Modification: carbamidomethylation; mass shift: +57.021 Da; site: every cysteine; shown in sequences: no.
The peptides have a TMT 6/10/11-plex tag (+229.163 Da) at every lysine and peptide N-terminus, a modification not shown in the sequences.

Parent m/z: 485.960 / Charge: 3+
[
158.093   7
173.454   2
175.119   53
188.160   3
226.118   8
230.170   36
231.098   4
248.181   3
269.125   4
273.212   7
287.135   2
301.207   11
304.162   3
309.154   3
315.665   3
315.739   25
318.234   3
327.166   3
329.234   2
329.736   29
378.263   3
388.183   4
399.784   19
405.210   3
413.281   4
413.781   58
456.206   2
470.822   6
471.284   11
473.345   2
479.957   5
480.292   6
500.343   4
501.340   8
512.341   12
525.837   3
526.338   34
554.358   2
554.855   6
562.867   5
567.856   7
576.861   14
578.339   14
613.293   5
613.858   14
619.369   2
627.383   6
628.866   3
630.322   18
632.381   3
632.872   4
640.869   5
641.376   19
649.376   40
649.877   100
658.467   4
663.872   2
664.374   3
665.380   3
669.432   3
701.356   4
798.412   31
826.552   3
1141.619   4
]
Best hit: AKPAPQTER
Match probability: 0.99
Next best: none
Modified residues: only the fixed ones
Chemical formula: C58[13C]8H112N16[15N]2O18
Measured neutral mass: 1454.858 Da
Peak identities: {"158.09": "y1-NH3+", "175.12": "y1+", "226.12": "internal PQ", "230.17": "whole tag", "231.10": "internal TE", "273.21": "a1+", "287.14": "y2-NH3+", "301.21": "b1+", "304.16": "y2+", "309.15": "internal PQT-H2O", "315.67": "y5++", "327.17": "internal PQT", "329.74": "b2++", "378.26": "b3++", "388.18": "y3-NH3+", "405.21": "y3+", "413.78": "b4++", "456.21": "internal PQTE", "479.96": "p-H2O+++", "480.29": "p-H2O+++ isotope", "526.34": "b6++", "567.86": "b7-H2O++", "576.86": "b7++", "578.34": "y8++", "613.29": "y5-NH3+", "630.32": "y5+", "632.38": "b8-H2O++", "632.87": "b8-NH3++", "641.38": "b8++", "658.47": "b2+", "701.36": "y6+", "798.41": "y7+", "826.55": "b4+"}

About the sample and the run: Sampled organism(s): Arabidopsis thaliana. Experimental condition: material: seedling. Peptides were produced with trypsin as the protease. The instrument in this experiment was Q Exactive; ions were fragmented by HCD.